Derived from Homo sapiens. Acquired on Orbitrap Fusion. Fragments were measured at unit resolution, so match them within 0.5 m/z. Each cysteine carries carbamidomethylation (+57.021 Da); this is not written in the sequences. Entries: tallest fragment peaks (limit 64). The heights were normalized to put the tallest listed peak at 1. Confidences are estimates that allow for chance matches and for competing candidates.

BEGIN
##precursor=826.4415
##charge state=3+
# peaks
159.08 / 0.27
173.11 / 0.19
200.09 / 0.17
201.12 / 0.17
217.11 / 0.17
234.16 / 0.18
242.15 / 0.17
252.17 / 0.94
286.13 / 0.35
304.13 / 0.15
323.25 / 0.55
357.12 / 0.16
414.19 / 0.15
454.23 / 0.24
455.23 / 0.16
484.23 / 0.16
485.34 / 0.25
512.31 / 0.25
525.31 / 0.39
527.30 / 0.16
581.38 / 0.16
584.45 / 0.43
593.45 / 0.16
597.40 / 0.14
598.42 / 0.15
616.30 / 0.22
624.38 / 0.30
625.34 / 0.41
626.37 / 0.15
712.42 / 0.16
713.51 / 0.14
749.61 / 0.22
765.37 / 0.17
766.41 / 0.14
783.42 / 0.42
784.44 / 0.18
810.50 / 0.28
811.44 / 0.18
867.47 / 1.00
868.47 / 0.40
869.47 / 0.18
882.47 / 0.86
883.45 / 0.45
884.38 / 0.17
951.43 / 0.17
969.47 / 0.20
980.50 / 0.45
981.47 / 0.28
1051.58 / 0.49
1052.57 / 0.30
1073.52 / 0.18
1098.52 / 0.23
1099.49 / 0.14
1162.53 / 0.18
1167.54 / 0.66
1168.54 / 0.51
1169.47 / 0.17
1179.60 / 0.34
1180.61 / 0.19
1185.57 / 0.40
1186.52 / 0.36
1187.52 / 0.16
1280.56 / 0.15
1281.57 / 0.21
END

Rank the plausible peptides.
#1 LFNHLSAVSESIQALGWVAMAPK(+8) (prob. 99%)

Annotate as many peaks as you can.
imm W (159.08); y2-H2O (234.16); y2 (252.17); y3 (323.25); b3-H2O or b6^2+ (357.12); y4 (454.23); a4 (484.23); b9^2+ (485.34); b4 (512.31); y5 (525.31); b11-H2O^2+ (584.45); b11^2+ (593.45); y6 (624.38); b5 (625.34); b5 13C (626.37); b6 (712.42); b14^2+ (749.61); b7-H2O (765.37); b7 (783.42); b7 13C (784.44); y7 (810.50); y7 13C (811.44); y8 (867.47); y8 13C (868.47); b8 (882.47); b9-H2O (951.43); b9 (969.47); y9 (980.50); y9 13C (981.47); y10 (1051.58); y10 13C (1052.57); b10 (1098.52); b10 13C (1099.49); b22^2+ or y11-NH3 (1162.53); b11-H2O (1167.54); b11-H2O 13C (1168.54); y11 (1179.60); y11 13C (1180.61); b11 (1185.57); b11 13C (1186.52)